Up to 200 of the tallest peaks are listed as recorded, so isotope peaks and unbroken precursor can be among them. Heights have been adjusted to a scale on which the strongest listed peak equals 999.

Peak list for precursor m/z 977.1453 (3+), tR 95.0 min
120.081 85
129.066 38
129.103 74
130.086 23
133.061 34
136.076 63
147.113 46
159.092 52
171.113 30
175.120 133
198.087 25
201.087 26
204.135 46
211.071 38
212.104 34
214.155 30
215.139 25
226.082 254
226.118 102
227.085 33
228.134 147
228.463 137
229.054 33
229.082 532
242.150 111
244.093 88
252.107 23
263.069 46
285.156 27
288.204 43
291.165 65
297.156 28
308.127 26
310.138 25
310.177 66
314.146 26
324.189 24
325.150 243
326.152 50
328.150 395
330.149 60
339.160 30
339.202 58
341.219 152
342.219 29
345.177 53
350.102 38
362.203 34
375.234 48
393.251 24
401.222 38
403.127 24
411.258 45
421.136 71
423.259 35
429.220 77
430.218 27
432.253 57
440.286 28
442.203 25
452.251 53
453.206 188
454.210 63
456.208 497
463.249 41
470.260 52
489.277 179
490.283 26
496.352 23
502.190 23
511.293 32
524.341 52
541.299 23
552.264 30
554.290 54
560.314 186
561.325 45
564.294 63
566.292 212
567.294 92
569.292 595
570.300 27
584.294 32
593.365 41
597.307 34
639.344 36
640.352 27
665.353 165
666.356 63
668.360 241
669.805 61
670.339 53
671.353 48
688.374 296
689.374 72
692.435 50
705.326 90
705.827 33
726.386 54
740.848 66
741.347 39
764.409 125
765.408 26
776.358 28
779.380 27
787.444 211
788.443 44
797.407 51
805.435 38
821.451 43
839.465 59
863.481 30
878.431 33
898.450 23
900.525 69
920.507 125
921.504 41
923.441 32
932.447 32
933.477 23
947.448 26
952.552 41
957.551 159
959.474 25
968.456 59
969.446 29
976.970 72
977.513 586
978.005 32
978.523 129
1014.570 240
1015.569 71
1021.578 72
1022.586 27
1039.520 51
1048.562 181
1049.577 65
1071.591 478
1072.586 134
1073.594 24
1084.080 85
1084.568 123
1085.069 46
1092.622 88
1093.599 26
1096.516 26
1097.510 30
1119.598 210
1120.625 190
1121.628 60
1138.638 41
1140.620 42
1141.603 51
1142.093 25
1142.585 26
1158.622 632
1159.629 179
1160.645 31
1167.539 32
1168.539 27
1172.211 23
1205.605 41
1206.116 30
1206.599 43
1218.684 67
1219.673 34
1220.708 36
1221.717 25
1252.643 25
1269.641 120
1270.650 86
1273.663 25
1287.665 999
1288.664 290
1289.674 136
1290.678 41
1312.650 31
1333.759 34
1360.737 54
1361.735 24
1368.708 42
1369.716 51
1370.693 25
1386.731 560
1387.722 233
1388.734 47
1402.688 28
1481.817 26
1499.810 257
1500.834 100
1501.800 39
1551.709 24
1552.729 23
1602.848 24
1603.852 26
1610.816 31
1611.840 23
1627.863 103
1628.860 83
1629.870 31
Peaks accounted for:
456.208,b5-64
1092.622,y9
1084.080,y18^2
129.103,y1-18
421.136,b4
310.177,y2
136.076,imm(Y)
159.092,imm(W)
147.113,y1
1205.605,y20^2
1220.708,y10
423.259,y3
1312.650,y22^2
1206.116,y20^2 isotope
1221.717,y10 isotope
403.127,b4-18
502.190,b5-18
130.086,y1-17
Possible peptides: {"ASM(+15.99)DVENPDYSEEILKGELAWIIYK": "highly likely"}
PTMs: oxidation on M3
Elemental formula: C132H201N29O44S
Theoretical neutral mass: 2928.4103 Da
Intensity explained: 7%
Backbone bonds with an ion: 9 of 24
Species: Homo sapiens

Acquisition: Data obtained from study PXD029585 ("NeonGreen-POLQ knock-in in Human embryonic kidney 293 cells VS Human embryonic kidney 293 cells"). Origin (species): Homo sapiens. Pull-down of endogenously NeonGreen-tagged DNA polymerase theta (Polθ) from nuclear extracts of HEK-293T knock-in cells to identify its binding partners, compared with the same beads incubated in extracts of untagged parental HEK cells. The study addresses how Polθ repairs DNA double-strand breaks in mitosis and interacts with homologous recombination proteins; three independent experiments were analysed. Recorded for this sample: strain: HEK-293T; material: nuclear extract; extract: mNeonGreen-Trap immunoprecipitation. Proteins were digested with trypsin. Acquisition: HCD on Orbitrap Exploris 480.